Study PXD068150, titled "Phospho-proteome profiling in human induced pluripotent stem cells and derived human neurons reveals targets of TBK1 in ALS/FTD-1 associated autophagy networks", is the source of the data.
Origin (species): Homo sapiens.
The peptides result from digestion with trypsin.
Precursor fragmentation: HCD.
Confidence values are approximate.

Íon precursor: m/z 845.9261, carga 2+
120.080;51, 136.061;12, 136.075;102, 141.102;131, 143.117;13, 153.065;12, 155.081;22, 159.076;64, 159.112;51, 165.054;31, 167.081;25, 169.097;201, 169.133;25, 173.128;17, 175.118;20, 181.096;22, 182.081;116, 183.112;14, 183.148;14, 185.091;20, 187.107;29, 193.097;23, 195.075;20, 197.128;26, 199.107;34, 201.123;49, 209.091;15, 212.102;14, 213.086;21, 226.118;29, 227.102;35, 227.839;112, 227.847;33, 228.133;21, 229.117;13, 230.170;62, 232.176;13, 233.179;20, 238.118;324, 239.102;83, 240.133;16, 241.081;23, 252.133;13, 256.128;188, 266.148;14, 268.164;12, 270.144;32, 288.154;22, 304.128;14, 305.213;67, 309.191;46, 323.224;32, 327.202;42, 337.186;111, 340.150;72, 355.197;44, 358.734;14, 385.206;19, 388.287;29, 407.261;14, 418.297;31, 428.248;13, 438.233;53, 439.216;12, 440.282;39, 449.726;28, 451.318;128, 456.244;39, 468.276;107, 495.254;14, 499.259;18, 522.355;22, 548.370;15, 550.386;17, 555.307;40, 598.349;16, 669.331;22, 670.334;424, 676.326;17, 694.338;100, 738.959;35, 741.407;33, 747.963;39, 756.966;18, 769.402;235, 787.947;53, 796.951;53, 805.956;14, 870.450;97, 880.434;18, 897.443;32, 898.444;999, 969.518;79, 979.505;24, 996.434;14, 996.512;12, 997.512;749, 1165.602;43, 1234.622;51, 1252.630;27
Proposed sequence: (+304.21)-YSDVEVPASVTGY 0.99
Molecular formula: C70[13C]7H116N14[15N]2O26
Intensity explained: 74%
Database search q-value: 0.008
Protein: Alpha-adducin (ADD1, P35611)
Position in protein: 407-419
Taxon: Homo sapiens
Order not shown by the fragments: P7-A8
Identified fragments: 136.075: imm(Y), 141.102: int. PA-CO, 159.076: int. AS, 159.112: int. SV-CO, 169.097: int. PA, 169.133: int. VP-CO, 173.128: int. VT-CO, 182.081: y1, 183.112: int. VT-H2O, 187.107: int. SV, 197.128: int. VP, 201.123: int. VT, 229.117: int. VE, 238.118: int. PAS-H2O, 239.102: y2, 256.128: int. PAS, 268.164: int. VPA, 270.144: int. SVT-H2O, 288.154: int. SVT, 305.213: cleaved tag, 340.150: y3, 355.197: int. VPAS, 439.216: y4, 440.282: a1, 456.244: int. PASVT, 468.276: b1, 555.307: b2, 670.334: b3, 676.326: y7-H2O, 694.338: y7, 741.407: a4, 769.402: b4, 870.450: a5, 880.434: b5-H2O, 898.444: b5, 969.518: a6, 979.505: b6-H2O, 997.512: b6, 1165.602: b8, 1234.622: b9-H2O, 1252.630: b9